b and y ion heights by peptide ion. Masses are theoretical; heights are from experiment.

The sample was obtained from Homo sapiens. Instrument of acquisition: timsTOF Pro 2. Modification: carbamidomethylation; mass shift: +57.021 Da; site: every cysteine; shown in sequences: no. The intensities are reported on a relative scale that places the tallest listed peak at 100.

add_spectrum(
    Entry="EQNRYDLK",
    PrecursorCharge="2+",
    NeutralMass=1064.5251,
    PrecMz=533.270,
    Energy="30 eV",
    msms=[(260.1969, 11, "y2"), (375.2238, 5, "y3"), (528.2525, 1, "b4"), (538.2872, 7, "y4"), (691.3158, 10, "b5"), (694.3882, 8, "y5"), (806.3428, 100, "b6"), (808.4312, 11, "y6"), (919.4268, 16, "b7"), (936.4897, 8, "y7")]
)

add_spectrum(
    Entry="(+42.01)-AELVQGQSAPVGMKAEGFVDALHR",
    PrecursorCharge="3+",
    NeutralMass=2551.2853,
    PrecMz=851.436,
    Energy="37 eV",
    msms=[(243.0975, 81, "b2"), (356.1816, 100, "b3"), (425.2619, 52, "y3"), (455.2500, 77, "b4"), (496.2990, 53, "y4"), (583.3086, 57, "b5"), (611.3260, 18, "y5"), (640.3301, 63, "b6"), (687.3533, 53, "y12^2"), (715.8641, 19, "y13^2"), (755.3901, 47, "b15^2"), (768.3887, 19, "b7"), (813.9247, 74, "y15^2"), (849.4432, 54, "y16^2"), (855.4207, 87, "b8"), (892.9592, 73, "y17^2"), (914.4843, 9, "y8"), (956.9885, 65, "y18^2"), (985.4993, 87, "y19^2"), (1043.5269, 9, "y9"), (1049.5286, 50, "y20^2"), (1099.0627, 65, "y21^2"), (1430.7209, 20, "y13")]
)

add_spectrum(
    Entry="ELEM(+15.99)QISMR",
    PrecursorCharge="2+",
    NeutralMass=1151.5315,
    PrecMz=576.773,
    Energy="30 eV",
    msms=[(243.1339, 34, "b2"), (306.1594, 60, "y2"), (393.1915, 100, "y3"), (506.2755, 68, "y4"), (519.2119, 62, "b4"), (634.3341, 69, "y5"), (647.2705, 58, "b5"), (760.3546, 38, "b6"), (781.3695, 42, "y6"), (847.3866, 19, "b7"), (910.4121, 49, "y7")]
)

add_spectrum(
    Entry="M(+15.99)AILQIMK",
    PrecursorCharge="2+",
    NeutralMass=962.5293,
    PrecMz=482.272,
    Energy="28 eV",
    msms=[(278.1533, 33, "y2"), (332.1638, 36, "b3"), (391.2374, 42, "y3"), (445.2479, 41, "b4"), (519.2960, 28, "y4"), (573.3065, 38, "b5"), (632.3800, 100, "y5"), (686.3906, 30, "b6"), (745.4641, 36, "y6"), (816.5012, 39, "y7"), (817.4310, 18, "b7")]
)